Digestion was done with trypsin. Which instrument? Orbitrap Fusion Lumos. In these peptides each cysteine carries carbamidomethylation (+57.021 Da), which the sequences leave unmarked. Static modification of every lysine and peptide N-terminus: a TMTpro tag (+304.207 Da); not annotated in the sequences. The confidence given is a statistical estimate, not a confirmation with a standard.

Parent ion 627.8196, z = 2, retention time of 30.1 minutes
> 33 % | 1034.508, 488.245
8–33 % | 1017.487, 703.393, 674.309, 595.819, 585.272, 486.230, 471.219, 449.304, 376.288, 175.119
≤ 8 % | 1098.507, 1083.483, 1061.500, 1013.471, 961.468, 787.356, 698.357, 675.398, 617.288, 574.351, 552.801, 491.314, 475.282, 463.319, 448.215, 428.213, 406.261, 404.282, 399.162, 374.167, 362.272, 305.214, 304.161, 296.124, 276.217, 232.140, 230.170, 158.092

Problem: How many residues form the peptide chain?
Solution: A total of 8 residues.

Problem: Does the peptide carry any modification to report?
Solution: Yes, modified as follows: oxidation on M3.

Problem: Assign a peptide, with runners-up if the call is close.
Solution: VSM(+15.99)EPSER
Conf.: firm

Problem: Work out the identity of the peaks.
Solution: 175.119 [y1], 304.161 [y2], 488.245 [y4], 617.288 [y5], 404.282 [b1], 491.314 [b2], 158.092 [y1-NH3], 374.167 [y3-NH3], 471.219 [y4-NH3], 787.356 [y7-CH4SO], 574.351 [b3-CH4SO], 703.393 [b4-CH4SO], 376.288 [a1], 463.319 [a2], 595.819 [prec-CH4SO 2+], 305.214 [intact tag]

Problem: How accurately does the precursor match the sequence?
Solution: Taking 627.8196 as the calculated m/z, the error equals 0.0 ppm.